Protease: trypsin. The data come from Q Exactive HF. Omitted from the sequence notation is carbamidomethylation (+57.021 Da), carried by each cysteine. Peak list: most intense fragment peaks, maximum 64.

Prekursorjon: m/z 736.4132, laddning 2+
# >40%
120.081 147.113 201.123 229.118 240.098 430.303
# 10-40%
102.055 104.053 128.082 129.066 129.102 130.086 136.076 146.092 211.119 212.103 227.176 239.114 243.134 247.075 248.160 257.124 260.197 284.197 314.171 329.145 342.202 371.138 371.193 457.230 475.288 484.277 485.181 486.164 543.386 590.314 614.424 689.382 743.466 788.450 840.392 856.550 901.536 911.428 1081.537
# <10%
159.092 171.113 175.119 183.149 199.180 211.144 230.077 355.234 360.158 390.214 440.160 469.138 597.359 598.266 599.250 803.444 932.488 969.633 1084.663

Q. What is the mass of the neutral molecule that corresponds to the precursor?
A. With 1.00728 as the proton mass, (m/z − 1.00728) × 2 = 1470.812 Da.

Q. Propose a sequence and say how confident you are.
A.
1) QQMDLLEAIGLLK: firm, 99%

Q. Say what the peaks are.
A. 102.055: Imm-E | 104.053: Imm-M | 129.102: y1-H2O | 130.086: y1-NH3 | 147.113: y1 | 239.114: b2-H2O | 240.098: b2-NH3 | 257.124: b2 | 260.197: y2 | 284.197: IGL internal | 314.171: LEA internal | 342.202: DLL internal | 355.234: AIGL internal | 360.158: MDL internal | 371.138: b3-NH3 | 371.193: EAIG internal | 430.303: y4 | 485.181: b4-H2O | 486.164: b4-NH3 | 543.386: y5 | 598.266: b5-H2O | 599.250: b5-NH3 | 614.424: y6 | 743.466: y7 | 840.392: b7-H2O | 856.550: y8 | 911.428: b8-H2O | 969.633: y9 | 1081.537: b10-H2O | 1084.663: y10

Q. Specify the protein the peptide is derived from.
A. Helicase loader DnaB (dnaB, A0A8G2M768), residues 83 to 95; number of other genes with the same peptide: 10.

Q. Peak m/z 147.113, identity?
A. The peak at m/z 147.113 is the ion y1, which here means the last residue (K), charge 1+.

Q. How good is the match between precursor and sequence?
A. The deviation from the calculated m/z of 736.4131 is +0.2 ppm.

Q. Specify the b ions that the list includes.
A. b2.